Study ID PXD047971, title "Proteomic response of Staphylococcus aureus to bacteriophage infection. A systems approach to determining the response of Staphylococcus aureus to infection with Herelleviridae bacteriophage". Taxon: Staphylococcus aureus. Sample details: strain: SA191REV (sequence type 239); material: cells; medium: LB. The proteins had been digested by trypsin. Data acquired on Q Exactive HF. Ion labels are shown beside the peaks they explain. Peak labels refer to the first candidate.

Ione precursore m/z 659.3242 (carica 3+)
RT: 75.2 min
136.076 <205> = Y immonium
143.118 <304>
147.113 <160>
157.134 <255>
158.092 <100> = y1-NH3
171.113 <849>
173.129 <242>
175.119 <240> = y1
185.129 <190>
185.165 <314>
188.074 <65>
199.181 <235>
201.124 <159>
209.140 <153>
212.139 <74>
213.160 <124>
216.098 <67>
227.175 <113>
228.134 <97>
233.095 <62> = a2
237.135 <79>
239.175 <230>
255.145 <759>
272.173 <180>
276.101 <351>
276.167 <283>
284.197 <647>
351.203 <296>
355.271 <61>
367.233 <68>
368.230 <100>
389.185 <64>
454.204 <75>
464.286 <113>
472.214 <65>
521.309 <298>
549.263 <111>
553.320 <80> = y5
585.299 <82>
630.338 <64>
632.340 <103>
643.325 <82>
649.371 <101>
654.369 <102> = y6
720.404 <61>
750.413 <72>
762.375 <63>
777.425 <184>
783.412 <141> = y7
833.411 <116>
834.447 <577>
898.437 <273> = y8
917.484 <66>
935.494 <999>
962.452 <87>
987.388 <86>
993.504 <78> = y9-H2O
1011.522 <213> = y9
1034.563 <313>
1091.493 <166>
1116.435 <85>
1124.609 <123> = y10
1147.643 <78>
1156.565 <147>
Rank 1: MEQNSYVIIDETGIHAR
Certainty: probable
Mods: none
Monoisotopic mass: 1974.9469 Da
Intensity explained: 13%
Cleavages seen: 7 of 16
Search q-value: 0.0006
Precursor neutral mass: 1974.951 Da
Order not shown by the fragments: M1-V7, G13-A16